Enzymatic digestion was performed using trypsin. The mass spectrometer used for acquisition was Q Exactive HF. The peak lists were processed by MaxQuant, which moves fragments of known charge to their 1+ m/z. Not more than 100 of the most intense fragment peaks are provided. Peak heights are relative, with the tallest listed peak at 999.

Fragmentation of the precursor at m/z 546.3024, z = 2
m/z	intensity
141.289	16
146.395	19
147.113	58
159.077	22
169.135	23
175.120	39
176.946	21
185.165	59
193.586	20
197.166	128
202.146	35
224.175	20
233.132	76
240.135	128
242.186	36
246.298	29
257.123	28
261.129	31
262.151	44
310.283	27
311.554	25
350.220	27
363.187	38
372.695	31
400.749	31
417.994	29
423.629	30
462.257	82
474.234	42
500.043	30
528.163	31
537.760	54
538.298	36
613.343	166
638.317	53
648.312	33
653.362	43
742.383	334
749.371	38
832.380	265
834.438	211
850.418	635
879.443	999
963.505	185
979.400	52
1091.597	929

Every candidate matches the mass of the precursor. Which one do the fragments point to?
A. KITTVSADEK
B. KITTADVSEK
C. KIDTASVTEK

Answer B: KITTADVSEK. b and y ions matched in the spectrum: 6 for A, 8 for B and 4 for C.

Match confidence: 0.99
Explained peaks:
- y1, 147.113
- b2-H2O, 224.175
- b2, 242.186
- y3, 363.187
- y4, 462.257
- y6, 648.312
- y7, 749.371
- y8, 850.418
- y9, 963.505
- p, 1091.597